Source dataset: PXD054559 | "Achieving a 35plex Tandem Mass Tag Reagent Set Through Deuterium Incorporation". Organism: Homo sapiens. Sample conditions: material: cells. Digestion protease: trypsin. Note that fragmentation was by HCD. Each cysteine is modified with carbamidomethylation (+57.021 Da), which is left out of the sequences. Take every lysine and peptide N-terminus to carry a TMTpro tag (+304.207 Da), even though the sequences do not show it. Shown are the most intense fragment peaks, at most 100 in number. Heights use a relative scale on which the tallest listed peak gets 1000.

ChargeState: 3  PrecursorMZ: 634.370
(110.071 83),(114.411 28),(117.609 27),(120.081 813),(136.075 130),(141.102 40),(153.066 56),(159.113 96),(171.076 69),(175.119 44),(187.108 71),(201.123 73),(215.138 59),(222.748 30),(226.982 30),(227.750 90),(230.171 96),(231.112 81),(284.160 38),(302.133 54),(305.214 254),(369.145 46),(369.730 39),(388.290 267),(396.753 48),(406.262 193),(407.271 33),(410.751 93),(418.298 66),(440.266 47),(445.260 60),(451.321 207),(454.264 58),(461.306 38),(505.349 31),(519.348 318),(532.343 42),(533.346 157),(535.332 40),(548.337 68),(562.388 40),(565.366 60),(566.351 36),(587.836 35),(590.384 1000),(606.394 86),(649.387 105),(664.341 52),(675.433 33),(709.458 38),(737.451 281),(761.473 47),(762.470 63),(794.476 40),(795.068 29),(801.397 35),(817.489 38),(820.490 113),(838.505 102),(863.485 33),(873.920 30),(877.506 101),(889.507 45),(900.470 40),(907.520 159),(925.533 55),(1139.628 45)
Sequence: TLAFTSVDLTN(-nh3)K 65%
Fragment annotation: b3 590.384; imm F 120.081; b2 519.348; b4 737.451; whole tag 305.214; y1 451.321; b1 406.262; b6-H2O 907.520; b5-H2O 820.490; y3 649.387; b5 838.505; SV-CO internal 159.113; SV internal 187.108; y2 548.337; y4 762.470; LT internal 215.138; b6 925.533; SVD internal 302.133; b8 1139.628; a3 562.388; a4 709.458